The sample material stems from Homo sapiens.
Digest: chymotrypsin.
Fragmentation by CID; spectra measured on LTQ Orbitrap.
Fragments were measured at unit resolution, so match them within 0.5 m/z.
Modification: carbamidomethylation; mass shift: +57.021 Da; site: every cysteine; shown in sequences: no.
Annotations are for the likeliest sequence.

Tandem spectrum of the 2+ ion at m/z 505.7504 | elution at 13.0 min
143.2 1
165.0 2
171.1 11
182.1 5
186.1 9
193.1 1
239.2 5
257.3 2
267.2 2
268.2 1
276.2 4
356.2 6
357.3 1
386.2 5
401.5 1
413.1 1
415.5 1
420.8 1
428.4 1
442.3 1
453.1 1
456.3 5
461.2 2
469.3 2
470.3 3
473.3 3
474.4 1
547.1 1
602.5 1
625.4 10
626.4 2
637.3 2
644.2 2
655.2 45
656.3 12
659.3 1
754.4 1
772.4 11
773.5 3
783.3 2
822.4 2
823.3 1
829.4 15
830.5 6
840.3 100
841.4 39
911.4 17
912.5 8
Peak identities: 182.1 -> y1 | 239.2 -> y2 | 386.2 -> y3 | 655.2 -> y6 | 783.3 -> y7 | 840.3 -> y8 | 911.4 -> y9 | 456.3 -> y9^2 | 171.1 -> b2 | 356.2 -> b4 | 625.4 -> b7 | 772.4 -> b8 | 829.4 -> b9 | 822.4 -> y8-H2O | 357.3 -> b4+i | 626.4 -> b7+i | 656.3 -> y6+i | 773.5 -> b8+i | 830.5 -> b9+i | 841.4 -> y8+i | 912.5 -> y9+i
Call: VAGKPGDFGY
Posterior probability: 0.99
Modifications: none
Calculated mass: 1009.4869 Da
Precursor mass error: -0.6 ppm
Share of listed intensity explained: 86%
Bonds covered: 7 of 9
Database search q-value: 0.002
From protein: Prothrombin (F2, P00734)
Residues: 276-285
Taxon: Homo sapiens
Order not fixed by the main ion series: P5-D7